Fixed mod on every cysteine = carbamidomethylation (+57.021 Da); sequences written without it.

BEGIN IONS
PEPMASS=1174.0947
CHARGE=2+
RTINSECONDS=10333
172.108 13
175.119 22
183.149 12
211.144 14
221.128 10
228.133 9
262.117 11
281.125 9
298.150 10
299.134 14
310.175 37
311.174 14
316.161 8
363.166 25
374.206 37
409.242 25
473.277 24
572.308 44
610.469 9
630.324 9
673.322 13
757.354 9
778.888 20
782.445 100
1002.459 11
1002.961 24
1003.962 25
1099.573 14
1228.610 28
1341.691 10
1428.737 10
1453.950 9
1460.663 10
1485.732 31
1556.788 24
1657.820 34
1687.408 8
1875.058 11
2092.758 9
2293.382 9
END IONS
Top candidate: GR(cit)TFNLTAGSLESTEPIYVYK (99%)
Monoisotopic mass: 2346.1743 Da; Mass error: +0.2 ppm; Explained intensity: 72%; Cleavages seen: 12 of 20; Protein: Pyridoxal-dependent decarboxylase domain-containing protein 1 (PDXDC1, Q6P996); Position in protein: 660-680; Measured neutral mass: 2346.175 Da; Order taken from the database: G1-T3, F4-L6, S13-E15, P16-I17, Y20-K21
Marked peaks: 310.175 [y2+ +YK] | 409.242 [y3+ +V] | 572.308 [y4+ +Y] | 782.445 [y6+ +PI] | 1099.573 [y9+ +STE] | 1228.610 [y10+ +E] | 1341.691 [y11+ +L] | 1428.737 [y12+ +S] | 1485.732 [y13+ +G] | 1556.788 [y14+ +A] | 778.888 [y14++] | 1657.820 [y15+ +T] | 316.161 [b3+ +GR(cit)T] | 298.150 [b3-H2O+] | 299.134 [b3-NH3+] | 673.322 [b6-NH3+] | 183.149 [int PI-CO] | 211.144 [int PI] | 228.133 [int NL] | 262.117 [int FN] | 363.166 [int TFN] | 374.206 [int PIY] | 473.277 [int PIYV]

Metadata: Sample: Homo sapiens. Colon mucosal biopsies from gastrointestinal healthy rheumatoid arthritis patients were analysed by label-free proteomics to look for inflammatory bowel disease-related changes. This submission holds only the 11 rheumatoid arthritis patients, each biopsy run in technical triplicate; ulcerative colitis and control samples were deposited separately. Recorded for this sample: material: colon mucosa biopsy; clinical group: rheumatoid arthritis, gastrointestinal healthy; method: label-free LC-MS/MS, Q Exactive Plus, positive DDA. Protease: trypsin. Fragmentation was carried out by HCD.